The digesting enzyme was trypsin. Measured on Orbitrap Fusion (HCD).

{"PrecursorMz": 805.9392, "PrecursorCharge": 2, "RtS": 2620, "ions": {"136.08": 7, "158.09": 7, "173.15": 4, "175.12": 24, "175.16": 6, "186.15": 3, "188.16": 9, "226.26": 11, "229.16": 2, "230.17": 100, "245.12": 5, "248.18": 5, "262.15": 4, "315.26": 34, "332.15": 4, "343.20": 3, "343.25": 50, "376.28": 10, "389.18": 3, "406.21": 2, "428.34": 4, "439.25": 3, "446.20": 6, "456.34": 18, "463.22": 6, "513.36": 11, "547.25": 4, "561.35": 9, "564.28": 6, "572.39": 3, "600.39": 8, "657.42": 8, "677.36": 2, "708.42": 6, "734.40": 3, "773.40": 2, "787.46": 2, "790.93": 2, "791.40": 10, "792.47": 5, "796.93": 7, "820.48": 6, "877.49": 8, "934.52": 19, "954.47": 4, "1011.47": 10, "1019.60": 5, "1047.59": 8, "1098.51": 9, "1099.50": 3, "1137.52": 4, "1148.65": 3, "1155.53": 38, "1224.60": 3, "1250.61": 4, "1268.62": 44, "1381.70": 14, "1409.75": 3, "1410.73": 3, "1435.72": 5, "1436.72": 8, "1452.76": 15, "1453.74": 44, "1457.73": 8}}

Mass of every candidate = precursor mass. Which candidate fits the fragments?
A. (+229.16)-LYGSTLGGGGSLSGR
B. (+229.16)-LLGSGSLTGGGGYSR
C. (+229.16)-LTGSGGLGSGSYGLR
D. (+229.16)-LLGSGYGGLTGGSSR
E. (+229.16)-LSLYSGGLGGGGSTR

(D)
Match counts for b and y ions: 3 for A, 12 for B, 3 for C, 22 for D and 3 for E.

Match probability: 0.99
What each peak is: 175.12 y1+ +R, 262.15 y2+ +S, 406.21 y4+ +GS, 463.22 y5+ +G, 564.28 y6+ +T, 677.36 y7+ +L, 791.40 y9+ +GG, 954.47 y10+ +Y, 1011.47 y11+ +G, 1098.51 y12+ +S, 1155.53 y13+ +G, 1268.62 y14+ +L, 343.25 b1+ +(+229.16)-L, 456.34 b2+ +L, 513.36 b3+ +G, 600.39 b4+ +S, 657.42 b5+ +G, 820.48 b6+ +Y, 877.49 b7+ +G, 934.52 b8+ +G, 1047.59 b9+ +L, 1148.65 b10+ +T, 158.09 y1-NH3+, 245.12 y2-NH3+, 332.15 y3-NH3+, 389.18 y4-NH3+, 446.20 y5-NH3+, 547.25 y6-NH3+, 773.40 y9-H2O+, 1137.52 y13-H2O+, 1250.61 y14-H2O+, 315.26 a1+, 428.34 a2+, 572.39 a4+, 1019.60 a9+, 796.93 precursor-H2O++, 136.08 imm. Y, 230.17 intact tag